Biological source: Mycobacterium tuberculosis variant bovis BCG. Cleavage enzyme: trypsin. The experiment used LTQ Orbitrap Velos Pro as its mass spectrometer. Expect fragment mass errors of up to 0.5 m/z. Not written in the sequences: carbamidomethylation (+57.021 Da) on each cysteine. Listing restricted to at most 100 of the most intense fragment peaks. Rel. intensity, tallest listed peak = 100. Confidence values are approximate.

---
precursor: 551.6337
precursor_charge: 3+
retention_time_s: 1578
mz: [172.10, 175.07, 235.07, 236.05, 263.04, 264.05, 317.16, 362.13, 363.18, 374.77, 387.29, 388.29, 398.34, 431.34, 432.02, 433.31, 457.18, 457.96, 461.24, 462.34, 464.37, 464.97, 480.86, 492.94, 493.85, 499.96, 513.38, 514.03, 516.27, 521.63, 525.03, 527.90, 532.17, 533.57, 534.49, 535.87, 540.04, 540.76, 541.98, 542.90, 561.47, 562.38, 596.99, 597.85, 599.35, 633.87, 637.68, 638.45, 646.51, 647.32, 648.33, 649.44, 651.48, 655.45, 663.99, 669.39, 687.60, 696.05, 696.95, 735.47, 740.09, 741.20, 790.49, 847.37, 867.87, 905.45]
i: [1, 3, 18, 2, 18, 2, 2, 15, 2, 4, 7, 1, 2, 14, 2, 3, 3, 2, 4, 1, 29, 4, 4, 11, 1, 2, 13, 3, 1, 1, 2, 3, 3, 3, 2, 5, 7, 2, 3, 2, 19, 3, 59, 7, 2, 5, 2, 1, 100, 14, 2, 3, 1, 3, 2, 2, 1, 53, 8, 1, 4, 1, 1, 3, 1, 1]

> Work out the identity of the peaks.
{"175.07": "y1", "387.29": "y3", "457.18": "y8²⁺", "492.94": "y9²⁺", "561.47": "y10²⁺", "596.99": "y11²⁺", "646.51": "y12²⁺", "431.34": "y12³⁺", "696.05": "y13²⁺", "464.37": "y13³⁺", "513.38": "y14³⁺", "263.04": "b2", "362.13": "b3", "461.24": "b4", "532.17": "b5", "669.39": "b6", "527.90": "b10²⁺", "633.87": "b12²⁺", "740.09": "b14²⁺", "235.07": "a2", "363.18": "b3 M+1", "388.29": "y3 M+1", "462.34": "b4 M+1"}

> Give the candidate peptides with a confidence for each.
DFVVAHASARPDVLR - 99%

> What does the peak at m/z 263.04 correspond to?
The ion observed at m/z 263.04 is b2. It represents the first 2 residues (DF), charge 1+.

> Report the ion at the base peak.
It is y12²⁺ at m/z 646.51: the last 12 residues (VAHASARPDVLR), charge 2+.